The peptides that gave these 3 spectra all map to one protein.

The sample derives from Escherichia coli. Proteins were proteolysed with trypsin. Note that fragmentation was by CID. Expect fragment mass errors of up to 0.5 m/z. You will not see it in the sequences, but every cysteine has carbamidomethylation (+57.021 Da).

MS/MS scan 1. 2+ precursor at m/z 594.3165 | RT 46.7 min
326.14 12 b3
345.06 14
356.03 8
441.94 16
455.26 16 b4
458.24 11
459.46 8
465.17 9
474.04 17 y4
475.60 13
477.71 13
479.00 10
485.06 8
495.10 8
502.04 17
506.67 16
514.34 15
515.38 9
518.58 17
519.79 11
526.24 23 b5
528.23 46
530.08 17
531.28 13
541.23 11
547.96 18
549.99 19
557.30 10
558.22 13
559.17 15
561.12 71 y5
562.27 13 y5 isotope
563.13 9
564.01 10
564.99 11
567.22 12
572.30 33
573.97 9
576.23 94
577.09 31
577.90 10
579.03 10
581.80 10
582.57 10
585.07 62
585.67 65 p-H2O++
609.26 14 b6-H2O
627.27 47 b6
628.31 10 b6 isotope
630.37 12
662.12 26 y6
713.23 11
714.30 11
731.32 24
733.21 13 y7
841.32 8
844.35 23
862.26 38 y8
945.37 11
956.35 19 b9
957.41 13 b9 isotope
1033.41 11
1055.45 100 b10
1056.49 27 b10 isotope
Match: VLIEATSNQVN
Chance of being right: 99%
Close rivals: n/a

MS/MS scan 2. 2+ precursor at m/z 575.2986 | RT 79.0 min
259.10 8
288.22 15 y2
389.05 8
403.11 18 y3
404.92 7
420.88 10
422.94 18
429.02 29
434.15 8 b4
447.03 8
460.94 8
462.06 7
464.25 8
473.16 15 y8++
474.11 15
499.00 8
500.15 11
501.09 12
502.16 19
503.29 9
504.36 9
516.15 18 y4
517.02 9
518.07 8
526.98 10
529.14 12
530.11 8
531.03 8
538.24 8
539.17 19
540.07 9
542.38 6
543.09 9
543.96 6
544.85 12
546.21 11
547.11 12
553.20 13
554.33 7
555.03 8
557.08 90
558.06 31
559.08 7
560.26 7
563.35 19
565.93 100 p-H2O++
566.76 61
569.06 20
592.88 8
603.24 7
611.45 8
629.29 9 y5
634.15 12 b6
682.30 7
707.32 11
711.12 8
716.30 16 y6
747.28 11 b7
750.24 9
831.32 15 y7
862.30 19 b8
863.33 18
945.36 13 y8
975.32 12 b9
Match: GFNDSLLDIR
Chance of being right: 99%
Close rivals: n/a

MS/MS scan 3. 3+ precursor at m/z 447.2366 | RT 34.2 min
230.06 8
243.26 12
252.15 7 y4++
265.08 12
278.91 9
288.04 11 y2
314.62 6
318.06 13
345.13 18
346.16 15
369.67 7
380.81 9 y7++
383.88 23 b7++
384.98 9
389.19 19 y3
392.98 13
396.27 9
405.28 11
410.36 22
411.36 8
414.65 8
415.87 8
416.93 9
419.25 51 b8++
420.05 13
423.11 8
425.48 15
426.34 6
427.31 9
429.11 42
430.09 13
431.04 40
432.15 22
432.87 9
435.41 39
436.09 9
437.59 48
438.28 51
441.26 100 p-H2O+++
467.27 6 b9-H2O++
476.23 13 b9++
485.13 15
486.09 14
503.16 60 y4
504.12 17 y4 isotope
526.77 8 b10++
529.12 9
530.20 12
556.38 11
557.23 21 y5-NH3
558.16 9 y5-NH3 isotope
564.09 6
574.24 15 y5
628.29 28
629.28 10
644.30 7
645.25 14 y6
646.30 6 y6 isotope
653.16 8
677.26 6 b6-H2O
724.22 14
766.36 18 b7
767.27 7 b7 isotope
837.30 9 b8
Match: ITHVEDAANTLR
Chance of being right: 99%
Close rivals: n/a

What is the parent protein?
D-tagatose-1,6-bisphosphate aldolase subunit GatZ (gatZ, Q8X7H4).

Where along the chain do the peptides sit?
VLIEATSNQVN (41-51), ITHVEDAANTLR (187-198), GFNDSLLDIR (333-342).

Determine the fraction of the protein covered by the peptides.
33 of its 420 residues (8%).